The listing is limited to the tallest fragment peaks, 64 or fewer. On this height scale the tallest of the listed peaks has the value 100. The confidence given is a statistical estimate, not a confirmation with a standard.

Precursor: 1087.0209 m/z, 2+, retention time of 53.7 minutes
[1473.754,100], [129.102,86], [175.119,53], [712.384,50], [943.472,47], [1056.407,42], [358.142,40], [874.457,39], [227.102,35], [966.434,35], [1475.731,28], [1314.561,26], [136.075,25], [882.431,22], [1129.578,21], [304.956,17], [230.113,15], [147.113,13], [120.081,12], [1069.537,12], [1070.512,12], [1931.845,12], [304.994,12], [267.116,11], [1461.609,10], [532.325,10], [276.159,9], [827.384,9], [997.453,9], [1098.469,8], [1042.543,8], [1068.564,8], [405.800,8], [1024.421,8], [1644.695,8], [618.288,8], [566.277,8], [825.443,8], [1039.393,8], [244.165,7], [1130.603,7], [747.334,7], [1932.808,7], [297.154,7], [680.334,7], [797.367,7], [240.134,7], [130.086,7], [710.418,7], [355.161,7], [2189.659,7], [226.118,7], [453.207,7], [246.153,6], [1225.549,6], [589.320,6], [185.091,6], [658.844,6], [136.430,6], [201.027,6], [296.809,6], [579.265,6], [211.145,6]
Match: KIPEMLFSETDGEEKYEK
Match confidence: highly likely, 90%
Could also be: nothing close
Formula: C96H149N21O34S | Calculated mass: 2172.0297 Da | Error: -1.1 ppm | Bond coverage: 7 of 17 | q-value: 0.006 | Protein match: Cytoplasmic dynein 2 heavy chain 1 (Dync2h1, Q45VK7) | Order not fixed by the main ion series: K1-I2, P3-L6, S8-T10, G12-Y16
Interpreted peaks: 120.081: imm F, 129.102: y1-H2O, 130.086: y1-NH3, 136.075: imm Y, 147.113: y1, 276.159: y2, 882.431: y7, 966.434: y16(2+), 997.453: y8, 1314.561: y11, 1461.609: y12, 1931.845: y16

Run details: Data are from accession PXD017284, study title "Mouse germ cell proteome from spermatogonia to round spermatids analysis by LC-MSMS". Organism: Mus musculus. Recorded for this sample: material: male germ cells; time: round spermatids; fraction: fraction 1. Proteolytic enzyme: trypsin. Instrument used: Q Exactive HF. Fragmentation used: HCD.